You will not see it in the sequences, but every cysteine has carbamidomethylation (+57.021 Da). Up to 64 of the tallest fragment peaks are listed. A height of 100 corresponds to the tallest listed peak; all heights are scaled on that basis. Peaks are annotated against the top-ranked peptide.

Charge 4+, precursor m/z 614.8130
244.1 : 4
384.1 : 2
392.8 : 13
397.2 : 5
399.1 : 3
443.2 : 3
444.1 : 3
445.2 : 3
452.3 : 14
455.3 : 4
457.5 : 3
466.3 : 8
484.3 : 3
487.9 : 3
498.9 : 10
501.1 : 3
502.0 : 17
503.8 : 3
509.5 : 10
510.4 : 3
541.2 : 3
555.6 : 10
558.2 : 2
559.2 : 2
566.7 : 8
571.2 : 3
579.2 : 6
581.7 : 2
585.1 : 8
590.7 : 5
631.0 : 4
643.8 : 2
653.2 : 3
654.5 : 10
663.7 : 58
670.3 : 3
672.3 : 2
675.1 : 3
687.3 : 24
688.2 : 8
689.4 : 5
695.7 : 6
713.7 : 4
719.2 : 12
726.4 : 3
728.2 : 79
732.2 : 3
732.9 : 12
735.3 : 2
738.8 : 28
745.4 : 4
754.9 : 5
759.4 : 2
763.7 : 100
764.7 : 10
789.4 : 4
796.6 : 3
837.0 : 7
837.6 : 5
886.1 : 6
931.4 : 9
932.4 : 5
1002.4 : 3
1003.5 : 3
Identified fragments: y3 = 397.2; y7 = 796.6; y9(2+) = 498.9; y10(2+) = 555.6; y12(2+) = 663.7; y13(2+) = 728.2; y14(2+) = 763.7; y14(3+) = 509.5; y15(2+) = 837.0; y20(3+) = 738.8; b2 = 244.1; b5 = 558.2; b6 = 687.3; b7(2+) = 392.8; b8 = 931.4; b8(2+) = 466.3; b9 = 1002.4; b9(2+) = 502.0; y12-H2O(2+) = 654.5; b5-NH3 = 541.2; b6-NH3 = 670.3; b6 M+1 = 688.2; b8 M+1 = 932.4
Best hit: DQEKGEPFAEESLSLAKSLLQH
Estimated confidence: near certain
Modifications: none
Theoretical neutral mass: 2455.2231 Da
Share of listed intensity explained: 69%
Bond coverage: 11 of 21
Taxon: Schizosaccharomyces pombe
Precursor neutral mass: 2455.223 Da
Order not fixed by the main ion series: D1-Q2, E3-G5, E11-S12, S14-L15, A16-L19, L20-H22

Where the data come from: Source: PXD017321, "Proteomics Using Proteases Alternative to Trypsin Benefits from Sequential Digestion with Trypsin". The sample analysed here came from Schizosaccharomyces pombe OY26. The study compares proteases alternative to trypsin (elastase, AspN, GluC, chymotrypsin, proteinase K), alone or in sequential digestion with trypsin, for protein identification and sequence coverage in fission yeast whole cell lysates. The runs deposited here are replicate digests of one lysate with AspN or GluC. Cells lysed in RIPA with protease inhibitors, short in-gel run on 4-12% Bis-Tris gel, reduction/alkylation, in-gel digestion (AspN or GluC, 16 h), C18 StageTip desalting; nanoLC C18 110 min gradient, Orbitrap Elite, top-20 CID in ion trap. Experimental condition: strain: oy26; material: whole cell lysate; extract: in-gel digest with AspN. The peptides result from digestion with Asp-N. Instrument: LTQ Orbitrap Elite, CID. Fragment tolerance: 0.5 m/z.